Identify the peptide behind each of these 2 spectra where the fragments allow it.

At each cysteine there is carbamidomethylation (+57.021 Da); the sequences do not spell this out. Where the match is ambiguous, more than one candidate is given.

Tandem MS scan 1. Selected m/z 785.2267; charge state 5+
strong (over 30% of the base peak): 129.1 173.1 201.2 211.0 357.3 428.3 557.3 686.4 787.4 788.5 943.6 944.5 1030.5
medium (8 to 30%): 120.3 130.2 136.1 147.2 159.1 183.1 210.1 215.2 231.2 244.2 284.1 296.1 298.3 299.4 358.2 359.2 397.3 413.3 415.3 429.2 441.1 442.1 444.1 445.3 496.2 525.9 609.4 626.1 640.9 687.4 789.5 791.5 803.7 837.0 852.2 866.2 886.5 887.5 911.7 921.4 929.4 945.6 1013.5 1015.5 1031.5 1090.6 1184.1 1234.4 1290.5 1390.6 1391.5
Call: LSITGTYDLKSVLGQLGITKVFSNGADLSGVTEEAPLK [0.90]
Matched intensity: 60%
From protein: Alpha-1-antitrypsin (SERPINA1, P01009)
Precursor neutral mass: 3921.097 Da
Fragment matches:
147.2: y1
357.3: y3
428.3: y4
557.3: y5
686.4: y6
787.4: y7
886.5: y8
943.6: y9
1030.5: y10
201.2: b2
415.3: b4
1390.6: b27^2
129.1: y1-18
1013.5: y10-17
183.1: b2-18
296.1: b3-18
397.3: b4-18
173.1: a2
136.1: imm Y
358.2: y3 M+1
429.2: y4 M+1
687.4: y6 M+1
788.5: y7 M+1
887.5: y8 M+1
944.5: y9 M+1
1031.5: y10 M+1

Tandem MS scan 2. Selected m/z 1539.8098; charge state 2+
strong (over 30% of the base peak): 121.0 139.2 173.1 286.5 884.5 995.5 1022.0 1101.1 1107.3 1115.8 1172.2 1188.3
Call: DATDQHIVDVALKMLQEQLAEVAVSAKR [0.60]
Precursor neutral mass: 3077.605 Da
Fragment matches:
995.5: b9

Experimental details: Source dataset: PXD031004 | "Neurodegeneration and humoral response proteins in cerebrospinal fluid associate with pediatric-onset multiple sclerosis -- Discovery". The material is from Homo sapiens. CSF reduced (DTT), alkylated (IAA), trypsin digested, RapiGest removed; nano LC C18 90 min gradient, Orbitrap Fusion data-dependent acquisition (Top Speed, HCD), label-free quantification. Cleavage enzyme: trypsin. Spectra from Orbitrap Fusion. Fragment masses are of low resolution, good to about 0.5 m/z.